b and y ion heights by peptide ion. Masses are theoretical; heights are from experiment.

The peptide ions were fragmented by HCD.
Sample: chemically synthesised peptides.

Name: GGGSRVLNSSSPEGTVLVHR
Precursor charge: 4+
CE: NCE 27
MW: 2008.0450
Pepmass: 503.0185
m/z, Abundance [%], Annotation
115.05, 7, b2
172.07, 1, b3
175.12, 7, y1
257.64, 1, b6²⁺
262.67, 5, y4²⁺
312.18, 12, y2
314.18, 5, b7²⁺
336.53, 26, y9³⁺
365.54, 5, y10³⁺
371.20, 5, b8²⁺
391.24, 6, y7²⁺
411.25, 20, y3
414.72, 6, b9²⁺
415.20, 7, b5
455.76, 5, y8²⁺
499.27, 6, y14³⁺
504.29, 100, y9²⁺
514.27, 12, b6
524.33, 24, y4
532.29, 2, y15³⁺
547.80, 37, y10²⁺
591.32, 16, y11²⁺
612.32, 2, b19³⁺
623.40, 9, y5
627.36, 22, b7
632.34, 12, y18³⁺
634.83, 14, y12²⁺
651.35, 2, y19³⁺
691.85, 12, y13²⁺
724.45, 4, y6
741.40, 11, b8
748.40, 2, y14²⁺
781.47, 20, y7
828.43, 5, b9
910.51, 9, y8
915.46, 3, b10
1002.50, 7, b11
1007.56, 10, y9
//

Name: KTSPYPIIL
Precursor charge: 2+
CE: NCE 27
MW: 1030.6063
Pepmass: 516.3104
m/z, Abundance [%], Annotation
132.10, 29, y1
245.19, 28, y2
337.68, 31, b6²⁺
394.22, 5, b7²⁺
450.76, 2, b8²⁺
455.32, 4, y4
577.30, 33, b5
674.35, 4, b6
787.43, 100, b7
900.52, 35, b8
//

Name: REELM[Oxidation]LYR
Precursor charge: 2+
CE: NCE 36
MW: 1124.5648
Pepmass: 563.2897
m/z, Abundance [%], Annotation
175.12, 100, y1
286.15, 10, b2
338.18, 3, y2
415.19, 28, b3
451.27, 12, y3
528.28, 27, b4
598.30, 2, y4
675.31, 17, b5
711.39, 3, y5
788.40, 18, b6
840.43, 3, y6
951.46, 4, b7
969.47, 4, y7
//

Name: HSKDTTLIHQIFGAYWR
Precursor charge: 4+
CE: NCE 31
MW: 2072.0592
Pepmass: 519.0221
m/z, Abundance [%], Annotation
175.12, 22, y1
225.10, 7, b2
234.61, 6, b4²⁺
262.63, 10, y3²⁺
345.19, 6, b9³⁺
361.20, 28, y2
387.87, 80, b10³⁺
425.57, 16, b11³⁺
468.22, 6, b4
517.27, 55, b9²⁺
517.28, 55, b14³⁺
524.26, 44, y3
581.30, 100, b10²⁺
589.30, 15, y9²⁺
595.30, 24, y4
637.85, 37, b11²⁺
652.32, 97, y5
702.38, 8, y11²⁺
739.89, 15, b13²⁺
775.41, 14, b14²⁺
783.40, 9, b7
799.39, 92, y6
896.48, 13, b8
912.47, 23, y7
//

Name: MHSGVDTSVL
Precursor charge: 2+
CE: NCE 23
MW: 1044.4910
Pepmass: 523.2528
m/z, Abundance [%], Annotation
132.10, 75, y1
231.17, 32, y2
408.17, 16, b8²⁺
457.71, 22, b9²⁺
512.23, 7, b5
627.26, 10, b6
728.30, 13, b7
815.34, 100, b8
914.40, 97, b9
//

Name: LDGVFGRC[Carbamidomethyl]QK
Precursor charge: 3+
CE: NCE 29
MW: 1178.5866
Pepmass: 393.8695
m/z, Abundance [%], Annotation
147.11, 17, y1
229.12, 14, b2
324.67, 6, y5²⁺
398.20, 69, y6²⁺
435.20, 2, y3
447.73, 8, y7²⁺
476.25, 56, y8²⁺
533.76, 59, y9²⁺
591.30, 2, y4
648.32, 51, y5
795.39, 100, y6
894.46, 5, y7
//

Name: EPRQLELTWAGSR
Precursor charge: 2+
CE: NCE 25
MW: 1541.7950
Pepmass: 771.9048
m/z, Abundance [%], Annotation
175.12, 1, y1
319.17, 1, y3
383.20, 1, b3
658.86, 1, y11²⁺
677.34, 1, y6
707.38, 100, y12²⁺
753.39, 1, b6
790.42, 1, y7
1153.60, 1, b9
1160.61, 1, y10
//

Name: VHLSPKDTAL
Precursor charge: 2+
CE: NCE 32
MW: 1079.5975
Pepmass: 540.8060
m/z, Abundance [%], Annotation
132.10, 18, y1
203.14, 6, y2
237.13, 100, b2
350.22, 36, b3
389.22, 10, b7²⁺
437.25, 11, b4
439.74, 7, b8²⁺
475.26, 7, b9²⁺
491.27, 45, y9²⁺
547.31, 8, y5
644.36, 47, y6
662.40, 3, b6
731.39, 38, y7
777.43, 6, b7
844.48, 34, y8
878.47, 3, b8
949.51, 5, b9
//